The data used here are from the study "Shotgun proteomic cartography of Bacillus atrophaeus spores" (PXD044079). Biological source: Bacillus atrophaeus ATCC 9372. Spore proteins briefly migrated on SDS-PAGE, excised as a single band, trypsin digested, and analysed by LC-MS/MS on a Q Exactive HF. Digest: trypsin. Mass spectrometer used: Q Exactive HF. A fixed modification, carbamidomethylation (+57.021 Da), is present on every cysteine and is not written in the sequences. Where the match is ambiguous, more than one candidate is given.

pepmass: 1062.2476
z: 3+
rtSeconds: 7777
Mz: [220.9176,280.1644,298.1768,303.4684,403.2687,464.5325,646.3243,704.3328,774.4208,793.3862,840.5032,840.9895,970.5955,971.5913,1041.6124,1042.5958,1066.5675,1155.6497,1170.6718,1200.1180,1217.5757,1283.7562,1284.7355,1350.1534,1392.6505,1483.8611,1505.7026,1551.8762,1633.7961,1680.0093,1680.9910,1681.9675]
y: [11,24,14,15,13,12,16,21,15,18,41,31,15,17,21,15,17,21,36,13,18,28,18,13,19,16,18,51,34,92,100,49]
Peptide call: IGM[+15.9949]TQVFAENGDLIPVTVIEAAANVVLQKK, 0.90
Calculated mass: 3183.7213 Da
Precursor mass error: -0.1 ppm
Explained intensity: 43%
Backbone bonds with an ion: 9 of 29
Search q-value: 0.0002
Protein's organism: Bacillus atrophaeus
Precursor neutral mass: 3183.721 Da
Explained peaks: 280.1644 -> internal PVT-H2O, 298.1768 -> internal PVT, 403.2687 -> y3, 646.3243 -> b6, 793.3862 -> b7, 840.5032 -> y16++, 970.5955 -> y9, 971.5913 -> y9 isotope, 1170.6718 -> y11, 1283.7562 -> y12, 1392.6505 -> b13, 1483.8611 -> y14, 1505.7026 -> b14, 1680.0093 -> y16